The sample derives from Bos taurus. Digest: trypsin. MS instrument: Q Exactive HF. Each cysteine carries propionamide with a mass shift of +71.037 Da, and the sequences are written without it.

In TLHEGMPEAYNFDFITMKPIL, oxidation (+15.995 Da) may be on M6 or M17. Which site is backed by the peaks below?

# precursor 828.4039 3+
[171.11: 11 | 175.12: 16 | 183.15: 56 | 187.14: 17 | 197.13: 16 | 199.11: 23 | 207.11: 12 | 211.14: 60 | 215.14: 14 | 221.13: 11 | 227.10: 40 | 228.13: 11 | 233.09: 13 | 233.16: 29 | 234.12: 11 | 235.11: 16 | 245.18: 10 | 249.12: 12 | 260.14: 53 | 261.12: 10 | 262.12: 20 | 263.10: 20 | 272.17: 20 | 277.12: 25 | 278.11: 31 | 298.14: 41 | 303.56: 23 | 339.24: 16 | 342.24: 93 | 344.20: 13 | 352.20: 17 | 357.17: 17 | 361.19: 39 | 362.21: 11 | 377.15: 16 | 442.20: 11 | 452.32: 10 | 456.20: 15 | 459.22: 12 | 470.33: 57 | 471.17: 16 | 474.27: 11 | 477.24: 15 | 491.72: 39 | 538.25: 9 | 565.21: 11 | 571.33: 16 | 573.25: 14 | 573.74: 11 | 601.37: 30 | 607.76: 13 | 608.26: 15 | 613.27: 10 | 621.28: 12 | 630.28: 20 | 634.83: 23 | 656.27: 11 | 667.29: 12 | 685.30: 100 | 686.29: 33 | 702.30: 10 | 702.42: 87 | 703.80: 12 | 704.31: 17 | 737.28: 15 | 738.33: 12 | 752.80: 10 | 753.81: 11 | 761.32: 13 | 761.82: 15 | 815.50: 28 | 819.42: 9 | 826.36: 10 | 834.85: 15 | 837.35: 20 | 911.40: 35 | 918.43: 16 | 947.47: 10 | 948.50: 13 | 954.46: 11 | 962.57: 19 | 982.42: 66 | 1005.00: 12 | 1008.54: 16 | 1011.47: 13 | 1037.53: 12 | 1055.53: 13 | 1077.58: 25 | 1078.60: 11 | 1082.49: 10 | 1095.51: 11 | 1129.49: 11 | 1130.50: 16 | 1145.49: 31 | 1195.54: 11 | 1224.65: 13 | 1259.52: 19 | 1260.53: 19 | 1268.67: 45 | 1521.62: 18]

M6 is the site: TLHEGM(+15.99)PEAYNFDFITMKPIL. The evidence from b6 at 685.30, y6 at 702.42 and b9 at 982.42 fits M6 and not M17.

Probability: 99%
Peak identities: 245.18 is y2, 342.24 is y3, 470.33 is y4, 601.37 is y5, 702.42 is y6, 815.50 is y7, 962.57 is y8, 1224.65 is y10, 215.14 is b2, 352.20 is b3, 538.25 is b5, 685.30 is b6, 911.40 is b8, 456.20 is b8++, 982.42 is b9, 491.72 is b9++, 1145.49 is b10, 573.25 is b10++, 1259.52 is b11, 630.28 is b11++, 703.80 is b12++, 1521.62 is b13, 761.32 is b13++, 834.85 is b14++, 452.32 is y4-H2O, 197.13 is b2-H2O, 667.29 is b6-H2O, 918.43 is b9-CH4SO, 1195.54 is b11-CH4SO, 752.80 is b13-NH3++, 187.14 is a2, 298.14 is int. PEA, 339.24 is int. KPI, 344.20 is int. FIT-H2O, 361.19 is int. TMK, 362.21 is int. FIT, 377.15 is int. NFD, 471.17 is int. HEGM(+15.99), 474.27 is int. ITMK, 477.24 is int. DFIT, 761.82 is b13++ isotope, 1260.53 is b11 isotope